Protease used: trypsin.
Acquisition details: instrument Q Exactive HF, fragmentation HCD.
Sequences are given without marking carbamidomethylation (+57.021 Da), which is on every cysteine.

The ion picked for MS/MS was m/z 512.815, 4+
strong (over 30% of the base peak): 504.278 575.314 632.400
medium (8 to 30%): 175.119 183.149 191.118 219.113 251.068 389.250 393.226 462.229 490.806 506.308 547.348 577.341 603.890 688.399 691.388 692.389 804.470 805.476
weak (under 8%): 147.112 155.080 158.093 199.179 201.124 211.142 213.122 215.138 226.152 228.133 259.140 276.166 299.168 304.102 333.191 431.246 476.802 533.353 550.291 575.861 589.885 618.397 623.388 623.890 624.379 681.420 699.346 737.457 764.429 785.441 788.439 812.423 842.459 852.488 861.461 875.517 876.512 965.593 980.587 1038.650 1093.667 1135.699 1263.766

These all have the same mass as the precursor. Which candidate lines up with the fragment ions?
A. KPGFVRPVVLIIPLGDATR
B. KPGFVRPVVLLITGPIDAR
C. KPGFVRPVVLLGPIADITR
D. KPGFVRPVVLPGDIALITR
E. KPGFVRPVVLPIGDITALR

C, i.e. KPGFVRPVVLLGPIADITR.

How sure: almost certain
Peak annotations: 155.080: internal PG, 158.093: y1-17, 175.119: y1, 183.149: internal PI-28, 211.142: internal PI, 215.138: internal IT, 226.152: b2, 259.140: y2-17, 276.166: y2, 389.250: y3, 393.226: y7^2, 490.806: b9^2, 504.278: y4, 547.348: b10^2, 575.314: y5, 603.890: b11^2, 623.388: b12-18^2, 623.890: b12-17^2, 632.400: b12^2, 688.399: y6
Probable co-eluting peptide: FALNALFAR, 2+, precursor 511.79. Ions: 219.113: b2, 506.308: y4, 577.341: y5, 691.388: y6, 804.470: y7